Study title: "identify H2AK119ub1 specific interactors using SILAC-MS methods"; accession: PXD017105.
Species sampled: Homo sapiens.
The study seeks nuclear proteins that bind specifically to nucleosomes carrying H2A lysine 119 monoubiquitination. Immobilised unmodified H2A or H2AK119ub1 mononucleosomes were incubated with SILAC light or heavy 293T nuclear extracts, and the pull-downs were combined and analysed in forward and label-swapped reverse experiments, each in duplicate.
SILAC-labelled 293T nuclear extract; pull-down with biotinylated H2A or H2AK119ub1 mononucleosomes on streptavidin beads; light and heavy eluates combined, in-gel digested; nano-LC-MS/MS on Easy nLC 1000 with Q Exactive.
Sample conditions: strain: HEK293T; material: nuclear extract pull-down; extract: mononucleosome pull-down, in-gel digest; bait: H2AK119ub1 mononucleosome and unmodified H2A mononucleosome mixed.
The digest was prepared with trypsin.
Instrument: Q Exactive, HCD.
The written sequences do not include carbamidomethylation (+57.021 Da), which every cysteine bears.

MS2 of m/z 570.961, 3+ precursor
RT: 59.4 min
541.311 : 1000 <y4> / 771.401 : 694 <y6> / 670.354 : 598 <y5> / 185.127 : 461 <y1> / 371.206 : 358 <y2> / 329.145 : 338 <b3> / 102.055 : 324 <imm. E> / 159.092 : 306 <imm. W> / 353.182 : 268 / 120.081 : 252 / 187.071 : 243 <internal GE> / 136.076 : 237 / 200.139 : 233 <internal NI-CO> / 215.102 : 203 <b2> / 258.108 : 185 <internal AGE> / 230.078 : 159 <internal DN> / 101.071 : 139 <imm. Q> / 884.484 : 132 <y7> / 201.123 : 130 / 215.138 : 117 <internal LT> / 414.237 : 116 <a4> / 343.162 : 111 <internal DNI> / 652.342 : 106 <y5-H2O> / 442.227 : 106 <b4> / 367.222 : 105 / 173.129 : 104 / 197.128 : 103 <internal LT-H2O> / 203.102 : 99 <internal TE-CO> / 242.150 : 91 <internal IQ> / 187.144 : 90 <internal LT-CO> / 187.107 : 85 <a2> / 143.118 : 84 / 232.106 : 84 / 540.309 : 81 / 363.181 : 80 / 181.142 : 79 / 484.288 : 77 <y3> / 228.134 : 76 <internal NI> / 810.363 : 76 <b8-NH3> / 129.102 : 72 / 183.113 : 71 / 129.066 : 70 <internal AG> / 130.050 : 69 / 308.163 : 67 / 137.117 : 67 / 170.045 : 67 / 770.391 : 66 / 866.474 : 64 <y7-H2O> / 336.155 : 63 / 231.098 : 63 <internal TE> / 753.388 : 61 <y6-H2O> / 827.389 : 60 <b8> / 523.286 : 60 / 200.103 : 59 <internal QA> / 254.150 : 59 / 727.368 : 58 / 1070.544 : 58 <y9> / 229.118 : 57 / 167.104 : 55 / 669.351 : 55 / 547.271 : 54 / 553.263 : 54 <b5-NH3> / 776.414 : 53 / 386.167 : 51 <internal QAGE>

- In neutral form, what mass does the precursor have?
  1709.861 Da. Working: subtract the proton mass 1.00728 from the m/z, then multiply by 3.

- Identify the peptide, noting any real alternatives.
  - VDNIQAGELTEGIWR(+10) (99%)

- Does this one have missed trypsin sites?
  No missed cleavages.